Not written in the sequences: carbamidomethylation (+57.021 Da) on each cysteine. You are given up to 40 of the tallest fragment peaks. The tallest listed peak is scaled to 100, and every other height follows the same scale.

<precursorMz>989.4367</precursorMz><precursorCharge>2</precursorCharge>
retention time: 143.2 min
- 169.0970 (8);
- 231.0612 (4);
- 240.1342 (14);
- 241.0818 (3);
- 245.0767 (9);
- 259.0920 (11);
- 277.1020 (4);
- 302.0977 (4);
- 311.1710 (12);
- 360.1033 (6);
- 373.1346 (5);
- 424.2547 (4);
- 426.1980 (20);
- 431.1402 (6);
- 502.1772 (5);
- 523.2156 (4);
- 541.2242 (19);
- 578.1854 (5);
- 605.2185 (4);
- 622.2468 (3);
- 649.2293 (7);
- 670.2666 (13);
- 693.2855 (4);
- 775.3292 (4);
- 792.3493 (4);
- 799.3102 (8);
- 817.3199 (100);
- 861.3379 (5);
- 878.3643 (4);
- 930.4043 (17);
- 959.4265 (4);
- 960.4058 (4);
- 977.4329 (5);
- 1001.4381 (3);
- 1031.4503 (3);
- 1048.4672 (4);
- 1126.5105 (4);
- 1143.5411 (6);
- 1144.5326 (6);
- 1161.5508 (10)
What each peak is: int PA 169.0970 | int DD 231.0612 | int PAA 240.1342 | int DE 245.0767 | y2-H2O 259.0920 | y2 277.1020 | int ADD 302.0977 | int PAAA 311.1710 | int DDE 360.1033 | int AADD 373.1346 | int PAAAD 426.1980 | int ADDE 431.1402 | int PAAADD 541.2242 | y5 578.1854 | y6 649.2293 | b7 693.2855 | y8-H2O 799.3102 | y8 817.3199 | b9-NH3 861.3379 | b9 878.3643 | y9 930.4043 | b10-H2O 959.4265 | b10-NH3 960.4058 | b10 977.4329 | y10 1001.4381 | b11-NH3 1031.4503 | b11 1048.4672 | b12-H2O 1143.5411 | b12-NH3 1144.5326 | b12 1161.5508
Proposed peptide: GQATGYDNAVALPAAADDEE
Probability: 90%
Calculated monoisotopic mass: 1976.8599 Da; Share of listed intensity explained: 87%; Cleavages seen: 8 of 19; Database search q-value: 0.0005; Precursor neutral mass: 1976.859 Da; Stretches of unproven order: G1-D7, N8-A9, P13-A14, A16-D18

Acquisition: Organism: Phormidium sp. OSCR. Sample conditions: material: cell pellet; treatment: 13C-bicarbonate (2% 13C); setting: stirred photobioreactor, 16:8 h light:dark. Cleavage enzyme: trypsin. For these measurements the instrument was Q Exactive and fragmentation was done by HCD.